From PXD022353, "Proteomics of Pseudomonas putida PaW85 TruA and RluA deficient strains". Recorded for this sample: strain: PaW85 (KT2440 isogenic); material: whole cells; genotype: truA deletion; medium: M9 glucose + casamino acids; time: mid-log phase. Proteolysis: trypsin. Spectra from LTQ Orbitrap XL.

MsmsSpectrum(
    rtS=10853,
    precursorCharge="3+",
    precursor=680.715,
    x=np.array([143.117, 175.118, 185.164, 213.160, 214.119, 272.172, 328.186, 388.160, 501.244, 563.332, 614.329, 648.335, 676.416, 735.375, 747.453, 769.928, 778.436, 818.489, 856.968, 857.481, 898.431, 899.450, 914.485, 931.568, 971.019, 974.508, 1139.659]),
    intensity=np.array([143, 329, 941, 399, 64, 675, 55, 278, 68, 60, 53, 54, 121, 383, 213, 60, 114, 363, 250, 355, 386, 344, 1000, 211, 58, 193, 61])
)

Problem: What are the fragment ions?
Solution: y17++ = 914.485; a2 = 185.164; b2 = 213.160; y7 = 818.489; y1 = 175.118; y16++ = 856.968; y6 = 747.453; y8 = 931.568; y5 = 676.416; y10 = 1139.659; y4 = 563.332; y18++ = 971.019; b3 = 328.186

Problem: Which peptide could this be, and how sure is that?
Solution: VLDSAGEKTHALAALLFQR
ID confidence: 0.99
Also possible: none

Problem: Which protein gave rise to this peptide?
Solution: Universal stress protein family (PP_2648, Q88JK1), residues 81 to 99.